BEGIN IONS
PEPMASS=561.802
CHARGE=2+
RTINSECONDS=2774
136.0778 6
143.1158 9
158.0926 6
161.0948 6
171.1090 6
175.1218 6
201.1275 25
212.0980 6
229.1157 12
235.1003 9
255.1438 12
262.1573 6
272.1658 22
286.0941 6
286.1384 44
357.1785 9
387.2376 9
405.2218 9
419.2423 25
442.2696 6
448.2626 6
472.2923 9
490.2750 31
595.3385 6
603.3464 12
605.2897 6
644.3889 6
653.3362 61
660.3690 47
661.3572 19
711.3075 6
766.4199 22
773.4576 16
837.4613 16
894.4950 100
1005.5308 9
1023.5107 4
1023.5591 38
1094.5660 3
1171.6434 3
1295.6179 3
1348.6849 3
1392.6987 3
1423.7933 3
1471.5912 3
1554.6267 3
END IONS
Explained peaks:
  136.0778 Y immonium
  158.0926 y1-NH3
  175.1218 y1
  229.1157 b2
  255.1438 y2-NH3
  286.1384 b3
  357.1785 b4
  419.2423 y3
  490.2750 y4
  653.3362 y5
  766.4199 y6
  837.4613 y7
  894.4950 y8
  1005.5308 y9-H2O
  1023.5107 y9
ID: VEGAIYAFPR, 0.99
Chemical formula: C53H79N13O14
Calculated monoisotopic mass: 1121.5869 Da
Bonds covered: 8 of 9
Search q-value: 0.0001
Measured neutral mass: 1121.589 Da
Order not shown by the fragments: F8-P9

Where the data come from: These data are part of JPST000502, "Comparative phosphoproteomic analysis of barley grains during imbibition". Recorded for this sample: organism: Hordeum vulgare; strain: Golden Promise; material: embryo; extract: phosphopeptide enrichment (HAMMOC, titania). The proteins were cleaved with trypsin. Which instrument? TripleTOF 5600.